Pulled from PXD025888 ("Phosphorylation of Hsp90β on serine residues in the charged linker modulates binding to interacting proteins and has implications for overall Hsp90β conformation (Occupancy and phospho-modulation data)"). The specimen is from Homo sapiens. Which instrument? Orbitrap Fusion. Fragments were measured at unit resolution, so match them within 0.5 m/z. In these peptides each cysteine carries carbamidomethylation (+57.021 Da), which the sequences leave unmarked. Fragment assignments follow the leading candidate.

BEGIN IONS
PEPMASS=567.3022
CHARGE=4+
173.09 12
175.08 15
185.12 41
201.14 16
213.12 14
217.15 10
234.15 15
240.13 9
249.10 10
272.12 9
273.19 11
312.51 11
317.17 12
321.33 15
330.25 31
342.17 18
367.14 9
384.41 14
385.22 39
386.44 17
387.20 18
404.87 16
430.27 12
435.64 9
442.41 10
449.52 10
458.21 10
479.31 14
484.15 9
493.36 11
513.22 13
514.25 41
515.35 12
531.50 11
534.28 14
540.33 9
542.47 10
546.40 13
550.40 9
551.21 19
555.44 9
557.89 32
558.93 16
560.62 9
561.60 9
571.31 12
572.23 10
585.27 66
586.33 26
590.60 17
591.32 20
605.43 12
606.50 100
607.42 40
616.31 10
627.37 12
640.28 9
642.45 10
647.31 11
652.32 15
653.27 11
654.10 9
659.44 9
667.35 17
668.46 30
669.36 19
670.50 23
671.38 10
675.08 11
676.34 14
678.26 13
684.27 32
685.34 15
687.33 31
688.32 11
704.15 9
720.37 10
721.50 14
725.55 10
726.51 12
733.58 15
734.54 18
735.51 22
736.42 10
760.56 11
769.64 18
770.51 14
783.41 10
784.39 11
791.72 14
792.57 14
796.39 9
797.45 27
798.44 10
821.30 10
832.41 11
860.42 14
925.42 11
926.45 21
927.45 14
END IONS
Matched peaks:
ion	m/z
y1	185.12
b2	273.19
y3-H2O	367.14
y3	385.22
y4	514.25
y4 isotope	515.35
b5-NH3	571.31
y5	585.27
y5 isotope	586.33
y6-NH3 or y12-H2O^2	667.35
y12^2	676.34
y6	684.27
y6 isotope	685.34
b6	687.33
b6 isotope	688.32
b13^2	735.51
y7	797.45
y7 isotope	798.44
y8	926.45
y8 isotope	927.45
First choice: K[Label:13C(6)15N(2)]K[Label:13C(6)15N(2)]EEGVIDSSDK[Label:13C(6)15N(2)]EIVAEAER[Label:13C(6)15N(4)] (secure)
PTMs: a heavy SILAC label on K1, a heavy SILAC label on K2, a heavy SILAC label on K12 and a heavy SILAC label on R20
Bonds covered: 10 of 19
Organism: Homo sapiens
Residues whose order the peaks leave open: E3-V6, I7-D8, S9-K12, A18-E19